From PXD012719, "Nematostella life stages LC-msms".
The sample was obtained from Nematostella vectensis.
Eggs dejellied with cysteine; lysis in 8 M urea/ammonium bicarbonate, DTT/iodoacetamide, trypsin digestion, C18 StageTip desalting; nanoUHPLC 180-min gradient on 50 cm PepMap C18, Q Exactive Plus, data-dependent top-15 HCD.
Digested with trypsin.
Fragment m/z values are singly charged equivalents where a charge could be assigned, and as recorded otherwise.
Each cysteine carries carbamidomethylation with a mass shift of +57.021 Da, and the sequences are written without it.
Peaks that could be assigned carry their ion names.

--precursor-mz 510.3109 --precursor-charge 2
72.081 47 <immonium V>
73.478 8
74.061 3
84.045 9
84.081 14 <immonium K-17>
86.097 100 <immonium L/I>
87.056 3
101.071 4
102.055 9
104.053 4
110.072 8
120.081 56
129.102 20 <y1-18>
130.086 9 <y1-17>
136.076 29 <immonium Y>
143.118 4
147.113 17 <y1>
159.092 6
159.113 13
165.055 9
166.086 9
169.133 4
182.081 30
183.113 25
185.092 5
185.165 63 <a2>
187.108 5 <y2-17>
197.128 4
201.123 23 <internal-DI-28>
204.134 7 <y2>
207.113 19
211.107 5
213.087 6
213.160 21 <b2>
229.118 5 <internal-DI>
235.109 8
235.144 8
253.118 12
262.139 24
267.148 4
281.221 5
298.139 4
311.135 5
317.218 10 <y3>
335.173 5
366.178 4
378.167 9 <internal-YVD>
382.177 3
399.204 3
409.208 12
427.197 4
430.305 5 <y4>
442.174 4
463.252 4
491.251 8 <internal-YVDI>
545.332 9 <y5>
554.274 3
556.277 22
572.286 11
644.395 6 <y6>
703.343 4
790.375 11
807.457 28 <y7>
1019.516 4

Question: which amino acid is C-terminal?
Lysine (K)

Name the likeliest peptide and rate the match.
LVYVDILGK
Chance of being right: 0.99
Other contenders: n/a

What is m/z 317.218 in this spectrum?
The peak at m/z 317.218 comes from y3, that is, the last 3 residues (LGK), charge 1+.

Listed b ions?
b2.